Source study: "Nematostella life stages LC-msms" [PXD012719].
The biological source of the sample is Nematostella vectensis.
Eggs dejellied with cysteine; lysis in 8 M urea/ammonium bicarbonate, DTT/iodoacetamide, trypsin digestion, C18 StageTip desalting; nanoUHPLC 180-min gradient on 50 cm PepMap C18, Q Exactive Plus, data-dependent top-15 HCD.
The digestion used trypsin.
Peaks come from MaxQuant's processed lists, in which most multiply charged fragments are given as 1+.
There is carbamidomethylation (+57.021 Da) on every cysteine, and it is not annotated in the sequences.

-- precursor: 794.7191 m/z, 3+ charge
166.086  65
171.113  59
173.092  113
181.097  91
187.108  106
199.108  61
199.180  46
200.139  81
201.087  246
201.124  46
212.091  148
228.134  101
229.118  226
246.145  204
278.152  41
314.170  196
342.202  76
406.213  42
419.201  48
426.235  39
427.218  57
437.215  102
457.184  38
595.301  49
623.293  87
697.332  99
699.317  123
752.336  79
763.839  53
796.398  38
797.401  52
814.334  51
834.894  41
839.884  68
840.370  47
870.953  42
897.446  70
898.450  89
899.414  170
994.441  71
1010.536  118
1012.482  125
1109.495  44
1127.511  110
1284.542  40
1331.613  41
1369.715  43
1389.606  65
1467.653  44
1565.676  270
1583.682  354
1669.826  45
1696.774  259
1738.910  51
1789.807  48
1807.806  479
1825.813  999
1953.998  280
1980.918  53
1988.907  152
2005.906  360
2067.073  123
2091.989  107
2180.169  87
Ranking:
1. EGIHWEFIDFGHDLEPTINL (prob. 0.99)
Chemical formula: C111H156N26O33
Cleavages seen: 11 of 19
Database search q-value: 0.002
Protein: Uncharacterized protein (NEMVEDRAFT_v1g93924, A7RUG0)
Protein positions: 501-520
Neutral mass: 2381.135 Da
Order taken from the database: E1-H4, F10-G11, H12-D13, P16-I18, N19-L20
What each peak is: 171.11 -> internal GI, 181.10 -> internal PT-H2O, 199.11 -> internal PT, 228.13 -> y2-H2O, 229.12 -> y2-NH3, 246.15 -> y2, 342.20 -> y3-NH3, 419.20 -> b4-H2O, 426.24 -> internal PTIN, 437.22 -> b4, 457.18 -> internal DFGH, 595.30 -> a5, 623.29 -> b5, 752.34 -> b6, 839.88 -> b14-H2O++, 897.45 -> y8-NH3, 899.41 -> b7, 1012.48 -> b8, 1109.50 -> b9-H2O, 1127.51 -> b9, 1331.61 -> b11, 1565.68 -> b13-H2O, 1583.68 -> b13, 1696.77 -> b14, 1807.81 -> b15-H2O, 1825.81 -> b15, 2005.91 -> b17-H2O